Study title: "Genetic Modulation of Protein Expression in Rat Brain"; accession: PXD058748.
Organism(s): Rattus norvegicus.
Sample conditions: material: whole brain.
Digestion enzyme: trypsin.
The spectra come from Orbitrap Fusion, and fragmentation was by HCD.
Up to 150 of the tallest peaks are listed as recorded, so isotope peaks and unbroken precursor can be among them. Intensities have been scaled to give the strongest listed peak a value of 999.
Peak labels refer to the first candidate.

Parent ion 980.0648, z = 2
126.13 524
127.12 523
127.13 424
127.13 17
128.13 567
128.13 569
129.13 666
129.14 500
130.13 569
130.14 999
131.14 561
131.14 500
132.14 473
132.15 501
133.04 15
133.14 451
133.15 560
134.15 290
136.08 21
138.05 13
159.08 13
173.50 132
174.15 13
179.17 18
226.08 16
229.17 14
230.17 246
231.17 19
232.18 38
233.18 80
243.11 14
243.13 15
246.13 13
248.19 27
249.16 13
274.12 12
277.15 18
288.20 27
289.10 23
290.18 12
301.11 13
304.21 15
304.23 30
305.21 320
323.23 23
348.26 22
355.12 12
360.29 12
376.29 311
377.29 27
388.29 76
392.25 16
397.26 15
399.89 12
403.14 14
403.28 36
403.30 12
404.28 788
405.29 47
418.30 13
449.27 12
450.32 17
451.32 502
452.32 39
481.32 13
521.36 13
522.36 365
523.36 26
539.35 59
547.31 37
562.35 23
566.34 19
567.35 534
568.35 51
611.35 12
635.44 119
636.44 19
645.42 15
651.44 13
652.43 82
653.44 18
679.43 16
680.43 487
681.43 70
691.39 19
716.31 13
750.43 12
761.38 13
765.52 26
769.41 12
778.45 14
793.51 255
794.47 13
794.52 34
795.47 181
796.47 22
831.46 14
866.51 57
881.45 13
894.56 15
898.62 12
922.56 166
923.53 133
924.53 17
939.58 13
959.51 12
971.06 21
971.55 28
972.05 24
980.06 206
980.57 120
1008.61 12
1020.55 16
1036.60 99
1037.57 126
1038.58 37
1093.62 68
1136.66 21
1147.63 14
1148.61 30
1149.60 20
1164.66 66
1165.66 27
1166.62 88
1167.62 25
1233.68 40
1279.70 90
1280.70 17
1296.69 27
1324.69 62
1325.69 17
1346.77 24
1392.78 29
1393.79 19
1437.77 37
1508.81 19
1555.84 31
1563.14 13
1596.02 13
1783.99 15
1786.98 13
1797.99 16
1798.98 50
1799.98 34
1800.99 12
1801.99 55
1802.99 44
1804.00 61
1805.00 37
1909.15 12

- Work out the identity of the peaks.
  451.32 y1 +K(+304.21)
522.36 y2 +A
635.44 y3 +I
795.47 y4 +C(+57.02)
866.51 y5 +A
923.53 y6 +G
1037.57 y7 +N
1166.62 y8 +E
1279.70 y9 +L
1392.78 y10 +L
1555.84 y11 +Y
404.28 b1 +(+304.21)-V
567.35 b2 +Y
680.43 b3 +L
793.51 b4 +L
922.56 b5 +E
1036.60 b6 +N
1093.62 b7 +G
1164.66 b8 +A
1324.69 b9 +C(+57.02)
1437.77 b10 +I
1508.81 b11 +A
778.45 y4-NH3
1020.55 y7-NH3
1148.61 y8-H2O
1147.63 b8-NH3
376.29 a1
539.35 a2
652.43 a3
765.52 a4
894.56 a5
1008.61 a6
1136.66 a8
1296.69 a9
971.06 prec-H2O++
971.55 prec-NH3++
980.06 prec++
243.11 internal-NGA
243.13 internal-LE
246.13 internal-C(+57.02)I-CO
249.16 internal-YL-CO
274.12 internal-C(+57.02)I
277.15 internal-YL
289.10 internal-GAC(+57.02)
301.11 internal-ENG
403.14 internal-NGAC(+57.02)
133.04 imm C(cam)
136.08 imm Y
305.21 intact tag
126.13 reporter
127.12 reporter
127.13 reporter
127.13 reporter
128.13 reporter
128.13 reporter
129.13 reporter
129.14 reporter
130.13 reporter
130.14 reporter
131.14 reporter
131.14 reporter
132.14 reporter
132.15 reporter
133.14 reporter
133.15 reporter
134.15 reporter
377.29 a1 13C
405.29 b1 13C
452.32 y1 13C
523.36 y2 13C
568.35 b2 13C
636.44 y3 13C
653.44 a3 13C
681.43 b3 13C
794.52 b4 13C
796.47 y4 13C
924.53 y6 13C
972.05 prec-NH3++ 13C
980.57 prec++ 13C
1038.58 y7 13C
1149.60 y8-H2O 13C
1165.66 b8 13C
1167.62 y8 13C
1280.70 y9 13C
1325.69 b9 13C
1393.79 y10 13C

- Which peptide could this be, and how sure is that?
  (+304.21)-VYLLENGAC(+57.02)IAK(+304.21) - 0.99

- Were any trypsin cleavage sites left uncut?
  The peptide contains none.